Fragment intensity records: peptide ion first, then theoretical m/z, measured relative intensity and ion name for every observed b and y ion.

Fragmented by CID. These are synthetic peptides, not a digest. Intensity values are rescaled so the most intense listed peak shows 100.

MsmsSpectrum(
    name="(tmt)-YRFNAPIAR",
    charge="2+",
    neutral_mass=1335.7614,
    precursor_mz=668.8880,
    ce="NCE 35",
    ions={228.650: (2, "y(4)++"), 246.156: (3, "y(2)+"), 359.240: (6, "y(3)+"), 393.234: (6, "b(1)+"), 394.724: (3, "y(7)++"), 405.727: (2, "b(4)++"), 441.245: (12, "b(5)++"), 456.293: (17, "y(4)+"), 472.775: (11, "y(8)++"), 489.772: (25, "b(6)++"), 527.330: (28, "y(5)+"), 546.314: (30, "b(7)++"), 549.335: (21, "b(2)+"), 581.832: (44, "b(8)++"), 641.373: (37, "y(6)+"), 696.403: (7, "b(3)+"), 788.441: (44, "y(7)+"), 810.446: (14, "b(4)+"), 881.483: (17, "b(5)+"), 944.542: (3, "y(8)+"), 978.536: (3, "b(6)+"), 1091.620: (14, "b(7)+"), 1162.657: (100, "b(8)+")}
)

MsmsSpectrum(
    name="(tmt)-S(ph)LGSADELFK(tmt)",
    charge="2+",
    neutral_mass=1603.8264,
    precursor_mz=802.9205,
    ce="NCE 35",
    ions={376.276: (33, "y(1)+"), 397.169: (12, "b(1)+"), 510.253: (3, "b(2)+"), 519.787: (1, "y(7)++"), 523.344: (29, "y(2)+"), 567.274: (11, "b(3)+"), 604.840: (2, "y(9)++"), 636.428: (40, "y(3)+"), 654.306: (4, "b(4)+"), 725.343: (11, "b(5)+"), 765.471: (100, "y(4)+"), 840.370: (45, "b(6)+"), 880.498: (22, "y(5)+"), 951.535: (26, "y(6)+"), 969.413: (14, "b(7)+"), 1038.567: (18, "y(7)+"), 1082.497: (11, "b(8)+"), 1095.588: (36, "y(8)+"), 1208.672: (32, "y(9)+"), 1229.565: (14, "b(9)+")}
)

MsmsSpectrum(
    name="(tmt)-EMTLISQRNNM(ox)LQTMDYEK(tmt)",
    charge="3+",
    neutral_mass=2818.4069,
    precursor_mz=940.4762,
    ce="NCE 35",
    ions={359.213: (12, "b(1)+"), 376.276: (38, "y(1)+"), 668.382: (100, "y(3)+"), 704.385: (12, "b(4)+"), 782.395: (12, "b(11)++"), 783.409: (25, "y(4)+"), 817.469: (38, "b(5)+"), 902.966: (38, "b(13)++"), 904.501: (50, "b(6)+"), 914.449: (100, "y(5)+"), 1001.980: (25, "y(14)++"), 1015.497: (25, "y(6)+"), 1076.524: (88, "b(16)++"), 1222.577: (25, "b(18)++"), 1231.108: (25, "y(18)++")}
)

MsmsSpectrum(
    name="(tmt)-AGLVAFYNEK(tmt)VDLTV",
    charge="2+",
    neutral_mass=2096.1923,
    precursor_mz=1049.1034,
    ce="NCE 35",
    ions={358.229: (2, "b(2)+"), 471.313: (11, "b(3)+"), 570.381: (11, "b(4)+"), 641.418: (9, "b(5)+"), 655.364: (3, "y(9)++"), 764.416: (2, "y(11)++"), 776.450: (18, "b(10)++"), 788.487: (9, "b(6)+"), 813.951: (1, "y(12)++"), 825.985: (16, "b(11)++"), 870.493: (2, "y(13)++"), 883.498: (100, "b(12)++"), 903.571: (12, "y(6)+"), 940.040: (10, "b(13)++"), 951.550: (7, "b(7)+"), 990.564: (22, "b(14)++"), 1032.614: (10, "y(7)+"), 1065.593: (3, "b(8)+"), 1146.657: (5, "y(8)+"), 1194.636: (4, "b(9)+"), 1309.720: (8, "y(9)+"), 1456.788: (7, "y(10)+"), 1527.826: (9, "y(11)+"), 1626.894: (4, "y(12)+"), 1797.000: (1, "y(14)+")}
)

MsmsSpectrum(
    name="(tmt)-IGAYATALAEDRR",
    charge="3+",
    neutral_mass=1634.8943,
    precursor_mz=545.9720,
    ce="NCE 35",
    ions={166.114: (93, "y(2)++"), 175.119: (29, "y(1)+"), 223.627: (17, "y(3)++"), 288.148: (6, "y(4)++"), 323.667: (7, "y(5)++"), 331.220: (21, "y(2)+"), 343.254: (10, "b(1)+"), 380.209: (5, "y(6)++"), 400.276: (5, "b(2)+"), 415.728: (7, "y(7)++"), 446.247: (9, "y(3)+"), 466.251: (7, "y(8)++"), 471.313: (20, "b(3)+"), 501.770: (10, "y(9)++"), 575.290: (8, "y(4)+"), 583.302: (8, "y(10)++"), 618.820: (8, "y(11)++"), 634.376: (34, "b(4)+"), 646.327: (19, "y(5)+"), 647.331: (62, "y(12)++"), 705.413: (36, "b(5)+"), 731.399: (76, "b(12)++"), 759.411: (9, "y(6)+"), 806.461: (14, "b(6)+"), 830.448: (4, "y(7)+"), 877.498: (34, "b(7)+"), 990.582: (8, "b(8)+"), 1061.619: (5, "b(9)+"), 1190.662: (10, "b(10)+"), 1305.689: (100, "b(11)+")}
)

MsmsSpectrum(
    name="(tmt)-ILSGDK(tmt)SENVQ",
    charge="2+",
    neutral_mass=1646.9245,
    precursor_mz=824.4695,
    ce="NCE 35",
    ions={343.254: (11, "b(1)+"), 456.338: (9, "b(2)+"), 536.842: (4, "b(6)++"), 543.370: (7, "b(3)+"), 580.358: (5, "b(7)++"), 600.392: (2, "b(4)+"), 644.879: (25, "b(8)++"), 653.346: (3, "y(10)++"), 701.901: (100, "b(9)++"), 715.419: (43, "b(5)+"), 751.435: (71, "b(10)++"), 933.520: (35, "y(6)+"), 1048.547: (2, "y(7)+"), 1072.677: (2, "b(6)+"), 1105.569: (7, "y(8)+"), 1159.709: (4, "b(7)+"), 1192.601: (13, "y(9)+"), 1288.751: (5, "b(8)+"), 1305.685: (16, "y(10)+"), 1402.794: (1, "b(9)+"), 1501.863: (1, "b(10)+")}
)

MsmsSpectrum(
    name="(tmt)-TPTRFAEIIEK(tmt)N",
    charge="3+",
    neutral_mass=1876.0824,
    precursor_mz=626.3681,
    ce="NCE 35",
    ions={331.218: (19, "b(1)+"), 343.213: (16, "b(4)++"), 366.726: (1, "y(4)++"), 416.748: (5, "b(5)++"), 452.266: (10, "b(6)++"), 487.790: (10, "y(6)++"), 490.319: (29, "y(2)+"), 516.787: (100, "b(7)++"), 529.318: (6, "b(3)+"), 573.329: (37, "b(8)++"), 596.842: (73, "y(8)++"), 619.361: (12, "y(3)+"), 629.871: (11, "b(9)++"), 674.893: (2, "y(9)++"), 685.419: (5, "b(4)+"), 694.393: (35, "b(10)++"), 725.417: (1, "y(10)++"), 732.445: (27, "y(4)+"), 773.943: (69, "y(11)++"), 845.529: (26, "y(5)+"), 873.022: (1, "b(11)++"), 903.525: (2, "b(6)+"), 974.572: (4, "y(6)+"), 1032.568: (5, "b(7)+"), 1045.609: (3, "y(7)+"), 1145.652: (6, "b(8)+"), 1192.677: (4, "y(8)+"), 1258.736: (4, "b(9)+"), 1387.778: (3, "b(10)+")}
)

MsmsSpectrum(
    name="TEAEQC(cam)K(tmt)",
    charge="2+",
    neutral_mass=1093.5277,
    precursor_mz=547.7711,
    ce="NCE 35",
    ions={231.098: (27, "b(2)+"), 302.135: (19, "b(3)+"), 376.276: (52, "y(1)+"), 397.207: (6, "y(4)++"), 431.177: (31, "b(4)+"), 432.726: (86, "y(5)++"), 497.247: (5, "y(6)++"), 536.306: (100, "y(2)+"), 559.236: (13, "b(5)+"), 664.365: (71, "y(3)+"), 719.266: (15, "b(6)+"), 793.408: (24, "y(4)+"), 864.445: (42, "y(5)+")}
)